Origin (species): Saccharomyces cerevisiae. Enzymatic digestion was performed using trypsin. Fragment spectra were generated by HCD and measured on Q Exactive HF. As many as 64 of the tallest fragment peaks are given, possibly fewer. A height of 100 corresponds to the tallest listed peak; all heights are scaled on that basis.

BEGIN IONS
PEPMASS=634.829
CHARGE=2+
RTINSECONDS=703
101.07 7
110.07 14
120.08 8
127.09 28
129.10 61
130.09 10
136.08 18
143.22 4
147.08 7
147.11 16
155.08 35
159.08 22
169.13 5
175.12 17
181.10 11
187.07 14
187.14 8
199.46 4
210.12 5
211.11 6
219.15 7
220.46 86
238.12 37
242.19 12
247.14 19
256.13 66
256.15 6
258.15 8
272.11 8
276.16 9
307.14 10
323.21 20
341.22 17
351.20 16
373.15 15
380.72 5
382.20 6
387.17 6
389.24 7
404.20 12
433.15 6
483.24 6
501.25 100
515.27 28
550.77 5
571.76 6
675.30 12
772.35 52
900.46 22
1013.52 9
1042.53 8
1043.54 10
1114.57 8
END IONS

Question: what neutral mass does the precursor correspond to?
The neutral mass is 1267.643 Da, from (m/z − 1.00728) × 2.

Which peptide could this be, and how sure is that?
GPTIKPC(pam)PPC(cam)K
P(correct): 90%
Alternative assignments: -

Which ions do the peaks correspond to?
501.25 = y(4), 256.13 = b(3), 129.10 = y(1)-18, 772.35 = y(6), 238.12 = b(3)-18, 155.08 = b(2), 127.09 = a(2), 147.11 = y(1), 351.20 = b(4)-18, 675.30 = y(5), 404.20 = y(3), 242.19 = internal IK, 130.09 = y(1)-17, 307.14 = y(2), 1013.52 = y(8), 272.11 = internal PC(pam), 1114.57 = y(9), 387.17 = y(3)-17, 483.24 = y(4)-18

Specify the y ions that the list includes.
y1, y2, y3, y4, y5, y6, y8 and y9.